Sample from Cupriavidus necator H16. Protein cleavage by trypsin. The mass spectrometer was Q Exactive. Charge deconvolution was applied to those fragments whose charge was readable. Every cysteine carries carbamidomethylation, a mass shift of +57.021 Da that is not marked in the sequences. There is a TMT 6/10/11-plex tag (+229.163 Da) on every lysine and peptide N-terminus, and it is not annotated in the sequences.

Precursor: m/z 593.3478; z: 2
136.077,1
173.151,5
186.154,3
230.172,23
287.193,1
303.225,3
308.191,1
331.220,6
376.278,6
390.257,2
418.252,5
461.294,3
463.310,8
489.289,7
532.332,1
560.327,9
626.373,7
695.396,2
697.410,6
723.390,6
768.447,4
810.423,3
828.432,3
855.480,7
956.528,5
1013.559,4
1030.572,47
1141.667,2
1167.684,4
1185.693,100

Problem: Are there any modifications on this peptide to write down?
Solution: No, there is none to report.

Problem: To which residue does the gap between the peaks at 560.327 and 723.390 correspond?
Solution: gap=163.063; residue=tyrosine (Y); residue mass=163.063

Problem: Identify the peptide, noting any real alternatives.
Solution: {"TSAAYSK": "99%"}

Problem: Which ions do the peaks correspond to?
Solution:
136.077: Imm-Y
230.172: whole tag
303.225: a1
331.220: b1
376.278: y1
390.257: a2
418.252: b2
461.294: a3
463.310: y2
489.289: b3
532.332: a4
560.327: b4
626.373: y3
695.396: a5
697.410: y4
723.390: b5
768.447: y5
810.423: b6
855.480: y6
1185.693: parent

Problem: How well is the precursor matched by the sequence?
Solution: +0.3 ppm, based on a calculated m/z of 593.3476.

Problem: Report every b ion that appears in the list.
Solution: b1, b2, b3, b4, b5 and b6.